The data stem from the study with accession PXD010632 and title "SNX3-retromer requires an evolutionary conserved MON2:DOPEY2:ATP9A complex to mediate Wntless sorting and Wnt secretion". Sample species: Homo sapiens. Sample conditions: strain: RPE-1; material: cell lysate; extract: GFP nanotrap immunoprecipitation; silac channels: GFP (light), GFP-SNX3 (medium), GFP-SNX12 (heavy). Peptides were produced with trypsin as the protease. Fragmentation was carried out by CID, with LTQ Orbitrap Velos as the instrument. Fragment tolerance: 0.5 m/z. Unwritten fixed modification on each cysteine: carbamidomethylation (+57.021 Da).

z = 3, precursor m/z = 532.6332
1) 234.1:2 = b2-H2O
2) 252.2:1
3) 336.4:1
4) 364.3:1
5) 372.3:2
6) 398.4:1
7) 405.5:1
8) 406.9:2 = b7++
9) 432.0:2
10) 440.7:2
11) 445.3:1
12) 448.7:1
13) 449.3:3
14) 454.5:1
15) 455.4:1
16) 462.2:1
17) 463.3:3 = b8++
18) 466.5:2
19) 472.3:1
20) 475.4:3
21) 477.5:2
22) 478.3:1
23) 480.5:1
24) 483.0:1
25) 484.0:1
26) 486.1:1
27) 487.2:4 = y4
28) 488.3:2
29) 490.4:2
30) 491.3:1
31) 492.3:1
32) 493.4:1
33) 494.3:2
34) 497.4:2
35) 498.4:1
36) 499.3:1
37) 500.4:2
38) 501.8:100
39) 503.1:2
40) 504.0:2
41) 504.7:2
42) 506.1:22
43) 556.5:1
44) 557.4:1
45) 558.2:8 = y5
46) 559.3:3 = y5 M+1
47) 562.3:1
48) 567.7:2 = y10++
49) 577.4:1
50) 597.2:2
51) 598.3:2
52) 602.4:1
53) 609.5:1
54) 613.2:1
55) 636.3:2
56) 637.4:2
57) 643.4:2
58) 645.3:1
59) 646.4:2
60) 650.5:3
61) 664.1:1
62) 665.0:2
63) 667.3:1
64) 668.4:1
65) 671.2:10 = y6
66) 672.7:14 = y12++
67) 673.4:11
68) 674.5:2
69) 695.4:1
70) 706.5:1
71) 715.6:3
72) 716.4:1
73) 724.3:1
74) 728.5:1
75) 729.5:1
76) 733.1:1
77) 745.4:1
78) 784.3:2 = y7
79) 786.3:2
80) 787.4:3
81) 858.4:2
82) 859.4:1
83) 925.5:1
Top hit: DK[Label:13C(6)15N(2)]PLK[Label:13C(6)15N(2)]DVIIADCGK[Label:13C(6)15N(2)]
Estimated confidence: very high
Modified residues: a heavy SILAC label on K2, a heavy SILAC label on K5 and a heavy SILAC label on K14
Molecular formula: C50[13C]18H118N12[15N]6O22S
Theoretical neutral mass: 1594.8815 Da
Share of listed intensity explained: 17%
Backbone bonds with an ion: 6 of 13
Taxon: Homo sapiens
Precursor neutral mass: 1594.878 Da